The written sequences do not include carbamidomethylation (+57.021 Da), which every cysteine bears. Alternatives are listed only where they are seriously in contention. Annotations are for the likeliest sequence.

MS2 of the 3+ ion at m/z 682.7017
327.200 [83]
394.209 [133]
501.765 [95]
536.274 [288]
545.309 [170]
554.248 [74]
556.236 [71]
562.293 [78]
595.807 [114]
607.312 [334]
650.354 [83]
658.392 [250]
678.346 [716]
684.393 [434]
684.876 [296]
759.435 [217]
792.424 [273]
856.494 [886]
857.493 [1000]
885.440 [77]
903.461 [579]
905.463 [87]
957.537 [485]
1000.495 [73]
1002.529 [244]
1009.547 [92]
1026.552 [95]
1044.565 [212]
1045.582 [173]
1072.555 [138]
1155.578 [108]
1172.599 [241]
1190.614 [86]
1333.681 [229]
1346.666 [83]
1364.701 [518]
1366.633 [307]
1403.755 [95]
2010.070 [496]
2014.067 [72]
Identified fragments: no assignments
Interpretation: no confident match

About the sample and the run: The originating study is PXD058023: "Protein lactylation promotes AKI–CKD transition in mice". The analysed material came from Mus musculus. Experimental condition: material: kidney. The protein sample was treated with trypsin for digestion. These spectra were measured on timsTOF Pro. These are deconvoluted peaks, so an ion of higher charge, the precursor included, can appear at its 1+ m/z.